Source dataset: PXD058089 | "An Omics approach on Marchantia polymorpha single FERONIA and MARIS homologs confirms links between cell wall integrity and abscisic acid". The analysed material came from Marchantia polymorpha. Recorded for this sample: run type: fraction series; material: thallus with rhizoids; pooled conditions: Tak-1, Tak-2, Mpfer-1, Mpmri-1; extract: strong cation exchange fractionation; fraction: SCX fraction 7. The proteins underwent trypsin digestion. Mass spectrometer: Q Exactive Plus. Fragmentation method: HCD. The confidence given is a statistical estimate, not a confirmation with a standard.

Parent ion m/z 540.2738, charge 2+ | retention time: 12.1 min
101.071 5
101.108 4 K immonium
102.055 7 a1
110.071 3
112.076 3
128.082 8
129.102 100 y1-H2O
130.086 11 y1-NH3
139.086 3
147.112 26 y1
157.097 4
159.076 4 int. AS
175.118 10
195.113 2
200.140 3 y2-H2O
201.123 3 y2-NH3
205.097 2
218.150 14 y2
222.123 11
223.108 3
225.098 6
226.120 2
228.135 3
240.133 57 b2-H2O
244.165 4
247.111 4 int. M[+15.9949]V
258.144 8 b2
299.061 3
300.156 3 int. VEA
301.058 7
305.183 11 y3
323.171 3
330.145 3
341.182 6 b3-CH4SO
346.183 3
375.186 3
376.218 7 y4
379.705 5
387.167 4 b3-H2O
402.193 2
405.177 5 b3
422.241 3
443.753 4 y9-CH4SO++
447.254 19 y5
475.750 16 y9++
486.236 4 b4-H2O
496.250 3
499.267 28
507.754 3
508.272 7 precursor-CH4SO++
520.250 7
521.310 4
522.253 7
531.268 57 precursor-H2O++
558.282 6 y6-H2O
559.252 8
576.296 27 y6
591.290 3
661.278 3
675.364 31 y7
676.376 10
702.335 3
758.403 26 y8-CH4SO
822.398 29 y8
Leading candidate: EKM[+15.9949]VEAASAK
Posterior probability: 99%
Monoisotopic mass: 1078.5329 Da
Intensity explained: 73%
Backbone bonds with an ion: 9 of 9
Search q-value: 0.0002
Organism: Marchantia polymorpha
Precursor neutral mass: 1078.533 Da
Order taken from the database: none